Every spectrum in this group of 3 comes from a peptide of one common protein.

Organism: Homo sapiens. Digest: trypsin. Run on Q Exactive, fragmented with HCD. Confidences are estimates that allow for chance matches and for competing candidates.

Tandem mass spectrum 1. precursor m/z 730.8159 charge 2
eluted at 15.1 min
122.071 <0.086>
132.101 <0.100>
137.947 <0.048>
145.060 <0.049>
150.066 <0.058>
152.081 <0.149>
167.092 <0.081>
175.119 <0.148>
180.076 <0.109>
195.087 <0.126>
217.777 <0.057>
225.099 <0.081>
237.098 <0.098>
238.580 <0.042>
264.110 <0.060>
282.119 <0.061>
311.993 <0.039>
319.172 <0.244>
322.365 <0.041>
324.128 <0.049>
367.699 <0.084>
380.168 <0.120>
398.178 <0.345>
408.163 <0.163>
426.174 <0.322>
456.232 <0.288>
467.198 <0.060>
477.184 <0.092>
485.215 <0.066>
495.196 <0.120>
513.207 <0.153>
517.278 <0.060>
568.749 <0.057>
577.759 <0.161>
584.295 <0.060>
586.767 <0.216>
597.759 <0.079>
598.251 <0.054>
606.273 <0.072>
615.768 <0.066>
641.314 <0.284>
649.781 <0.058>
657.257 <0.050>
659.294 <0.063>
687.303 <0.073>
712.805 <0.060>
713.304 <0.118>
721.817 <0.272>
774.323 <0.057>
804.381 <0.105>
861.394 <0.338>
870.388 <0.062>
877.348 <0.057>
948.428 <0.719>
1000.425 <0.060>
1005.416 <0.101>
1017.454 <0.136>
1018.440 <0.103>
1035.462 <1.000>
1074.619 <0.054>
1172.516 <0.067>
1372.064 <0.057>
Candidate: SGSGHSSGYGQHGSR (0.99)
Peak assignments: 145.060 (b2+), 167.092 (internal GH-CO), 175.119 (y1+), 195.087 (internal GH), 225.099 (internal HS), 264.110 (internal SGH-H2O), 282.119 (internal SGH), 319.172 (y3+), 380.168 (internal GQHG), 398.178 (a5+), 408.163 (b5-H2O+), 426.174 (b5+), 456.232 (y4+), 485.215 (a6+), 495.196 (b6-H2O+), 513.207 (b6+), 577.759 (y11-H2O++), 584.295 (y5+), 586.767 (y11++), 606.273 (y12-H2O++), 641.314 (y6+), 649.781 (y13-H2O++), 657.257 (b8+), 687.303 (y14++), 721.817 (p-H2O++), 804.381 (y7+), 861.394 (y8+), 877.348 (b10+), 948.428 (y9+), 1005.416 (b11+), 1017.454 (y10-H2O+), 1018.440 (y10-NH3+), 1035.462 (y10+), 1172.516 (y11+)

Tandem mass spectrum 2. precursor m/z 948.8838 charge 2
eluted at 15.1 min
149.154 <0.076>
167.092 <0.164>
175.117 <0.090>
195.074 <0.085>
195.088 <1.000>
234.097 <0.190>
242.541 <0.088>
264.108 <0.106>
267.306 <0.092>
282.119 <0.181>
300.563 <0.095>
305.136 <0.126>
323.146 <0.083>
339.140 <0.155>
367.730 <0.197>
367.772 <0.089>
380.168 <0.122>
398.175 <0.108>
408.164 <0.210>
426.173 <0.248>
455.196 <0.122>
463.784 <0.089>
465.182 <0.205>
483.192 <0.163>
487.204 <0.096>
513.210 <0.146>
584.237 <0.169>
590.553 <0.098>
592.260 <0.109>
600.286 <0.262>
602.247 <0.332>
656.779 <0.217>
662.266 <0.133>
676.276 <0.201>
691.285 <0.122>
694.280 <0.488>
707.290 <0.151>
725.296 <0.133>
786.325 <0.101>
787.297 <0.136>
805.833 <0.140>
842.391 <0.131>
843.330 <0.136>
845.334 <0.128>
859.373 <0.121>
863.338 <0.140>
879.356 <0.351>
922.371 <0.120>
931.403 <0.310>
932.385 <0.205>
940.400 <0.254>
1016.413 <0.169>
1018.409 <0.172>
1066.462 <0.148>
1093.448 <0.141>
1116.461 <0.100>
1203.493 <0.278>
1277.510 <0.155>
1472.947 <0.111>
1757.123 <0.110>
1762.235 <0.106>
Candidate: HGSGSGHSSSHGQHGSGSSY (0.99)
Peak assignments: 167.092 (a2+), 195.088 (b2+), 264.108 (b3-H2O+), 282.119 (b3+), 323.146 (internal HGQ), 339.140 (b4+), 380.168 (internal GQHG), 398.175 (a5+), 408.164 (b5-H2O+), 426.173 (b5+), 455.196 (a6+), 465.182 (b6-H2O+), 483.192 (b6+), 602.247 (b13++), 662.266 (b14-NH3++), 676.276 (y7-H2O+), 694.280 (y7+), 707.290 (b8+), 805.833 (b18-H2O++), 843.330 (y18-NH3++), 863.338 (b10-H2O+), 879.356 (y9+), 1016.413 (y10+), 1018.409 (b11+), 1203.493 (b13+), 1277.510 (y13+)

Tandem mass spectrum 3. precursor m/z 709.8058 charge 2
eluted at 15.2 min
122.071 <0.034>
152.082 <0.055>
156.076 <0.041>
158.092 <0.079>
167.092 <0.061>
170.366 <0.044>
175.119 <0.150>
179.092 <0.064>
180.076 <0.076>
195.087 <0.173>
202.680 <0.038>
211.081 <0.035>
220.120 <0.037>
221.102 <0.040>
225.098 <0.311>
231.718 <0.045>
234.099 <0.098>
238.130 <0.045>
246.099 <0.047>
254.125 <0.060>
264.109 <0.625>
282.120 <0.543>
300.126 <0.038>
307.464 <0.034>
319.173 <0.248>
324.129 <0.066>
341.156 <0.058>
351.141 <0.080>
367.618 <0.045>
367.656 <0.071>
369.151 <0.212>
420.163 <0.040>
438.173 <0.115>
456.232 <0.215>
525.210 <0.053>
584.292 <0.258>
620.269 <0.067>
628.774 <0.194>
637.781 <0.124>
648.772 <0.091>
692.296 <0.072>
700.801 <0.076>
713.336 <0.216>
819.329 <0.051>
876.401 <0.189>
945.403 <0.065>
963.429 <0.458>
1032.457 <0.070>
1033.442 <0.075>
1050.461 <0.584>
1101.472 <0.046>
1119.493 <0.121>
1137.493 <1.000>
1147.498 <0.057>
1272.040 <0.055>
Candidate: SGHSSSYEQHGSR (0.99)
Peak assignments: 158.092 (y1-NH3+), 167.092 (internal GH-CO), 175.119 (y1+), 195.087 (internal GH), 225.098 (internal HS), 254.125 (a3+), 264.109 (b3-H2O+), 282.120 (b3+), 319.173 (y3+), 341.156 (a4+), 351.141 (b4-H2O+), 369.151 (b4+), 438.173 (b5-H2O+), 456.232 (y4+), 525.210 (b6-H2O+), 584.292 (y5+), 628.774 (y11-H2O++), 637.781 (y11++), 700.801 (p-H2O++), 713.336 (y6+), 876.401 (y7+), 963.429 (y8+), 1032.457 (y9-H2O+), 1033.442 (y9-NH3+), 1050.461 (y9+), 1119.493 (y10-H2O+), 1137.493 (y10+)

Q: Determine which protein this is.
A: Hornerin (HRNR, Q86YZ3).